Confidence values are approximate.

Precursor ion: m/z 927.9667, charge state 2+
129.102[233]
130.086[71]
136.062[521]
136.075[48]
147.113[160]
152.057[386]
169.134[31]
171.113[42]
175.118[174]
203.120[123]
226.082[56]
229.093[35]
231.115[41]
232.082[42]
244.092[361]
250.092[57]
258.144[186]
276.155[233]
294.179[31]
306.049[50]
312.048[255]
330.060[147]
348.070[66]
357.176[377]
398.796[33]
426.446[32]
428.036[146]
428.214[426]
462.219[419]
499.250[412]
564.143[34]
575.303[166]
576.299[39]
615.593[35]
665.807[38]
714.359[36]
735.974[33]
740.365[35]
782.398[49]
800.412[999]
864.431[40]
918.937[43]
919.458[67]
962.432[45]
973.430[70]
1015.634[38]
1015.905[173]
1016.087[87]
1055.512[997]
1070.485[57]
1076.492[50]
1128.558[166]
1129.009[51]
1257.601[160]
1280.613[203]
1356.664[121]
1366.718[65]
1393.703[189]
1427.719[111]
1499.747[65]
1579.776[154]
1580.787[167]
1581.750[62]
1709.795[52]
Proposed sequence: [Formyl]-GSALAAVEGRDPQIGEEK (confidence 90%)
Modifications: formylation on the N-terminus | Molecular formula: C77H127N23O30 | Theoretical neutral mass: 1853.9119 Da | Mass error: +3.7 ppm | Explained intensity: 66% | Bond coverage: 11 of 17 | Source protein: Elongation factor Tu (tufA, Q99QM0) | Precursor neutral mass: 1853.919 Da | Order not shown by the fragments: G1-A3, G9-D11, P12-Q13, G15-E16
Assigned peaks: 147.113 y1, 276.155 y2, 462.219 y4, 575.303 y5, 800.412 y7, 1128.558 y10, 1257.601 y11, 1356.664 y12, 1427.719 y13, 714.359 y13++, 244.092 b3, 357.176 b4, 428.214 b5, 499.250 b6, 1055.512 b11, 1280.613 b13, 1393.703 b14, 1579.776 b16, 129.102 y1-H2O, 130.086 y1-NH3, 258.144 y2-H2O, 782.398 y7-H2O, 226.082 b3-H2O, 171.113 internal-AV, 1580.787 b16 isotope

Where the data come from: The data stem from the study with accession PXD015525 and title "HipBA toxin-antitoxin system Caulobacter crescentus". Derived from Caulobacter vibrioides NA1000. The study examines three hipBA toxin-antitoxin modules in Caulobacter crescentus and their role in antibiotic persistence and phosphorylation of aminoacyl-tRNA synthetases. These runs are an initial phosphoproteome of unstressed wild-type NA1000 in exponential growth, analysed as strong cation exchange fractions enriched for phosphopeptides. Recorded for this sample: strain: NA1000; material: cells; genotype: wild type; time: exponential phase; medium: PYE; extract: SCX fraction, IMAC phosphopeptide enrichment. Digestion was done with trypsin. MS2 spectra: HCD, acquired on Q Exactive.